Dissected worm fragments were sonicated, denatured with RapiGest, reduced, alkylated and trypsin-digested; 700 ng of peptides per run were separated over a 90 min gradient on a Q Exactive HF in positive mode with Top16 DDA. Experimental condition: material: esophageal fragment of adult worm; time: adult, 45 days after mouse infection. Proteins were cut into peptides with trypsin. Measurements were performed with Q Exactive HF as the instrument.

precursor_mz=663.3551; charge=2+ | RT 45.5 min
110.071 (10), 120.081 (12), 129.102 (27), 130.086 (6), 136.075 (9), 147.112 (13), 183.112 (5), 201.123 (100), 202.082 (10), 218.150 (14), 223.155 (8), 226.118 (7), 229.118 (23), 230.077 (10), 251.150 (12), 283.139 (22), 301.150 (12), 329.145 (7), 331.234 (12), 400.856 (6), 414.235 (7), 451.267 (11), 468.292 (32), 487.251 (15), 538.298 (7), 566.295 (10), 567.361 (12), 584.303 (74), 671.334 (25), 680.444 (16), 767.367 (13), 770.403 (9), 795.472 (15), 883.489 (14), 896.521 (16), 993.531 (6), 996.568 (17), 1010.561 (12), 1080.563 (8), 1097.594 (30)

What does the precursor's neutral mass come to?
The value is 1324.696 Da, the product of (m/z − 1.00728) and 2.

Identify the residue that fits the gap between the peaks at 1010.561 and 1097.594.
Observed difference: 87.033. Matching residue: serine (S). Residue mass: 87.032.

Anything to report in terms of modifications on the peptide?
Modifications to report: none.

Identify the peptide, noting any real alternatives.
DLSNTDLVHIAK, probability 99%

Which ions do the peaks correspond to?
ion	m/z
immonium H	110.071
y(1)-H2O	129.102
y(1)-NH3	130.086
y(1)	147.112
a(2)	201.123
internal SN	202.082
y(2)	218.150
internal HI-CO	223.155
b(2)	229.118
internal HI	251.150
y(3)	331.234
y(4)-NH3	451.267
y(4)	468.292
y(5)	567.361
y(6)	680.444
y(7)	795.472
y(8)	896.521
y(9)-NH3	993.531
y(9)	1010.561
y(10)-NH3	1080.563
y(10)	1097.594
Apparently also in the isolation window: GDGVILVSPPQKD [z=2] - b(3) 230.077, b(4) 329.145, y(4) 487.251, y(5) 584.303, y(6) 671.334, y(7) 770.403, y(8) 883.489, y(9) 996.568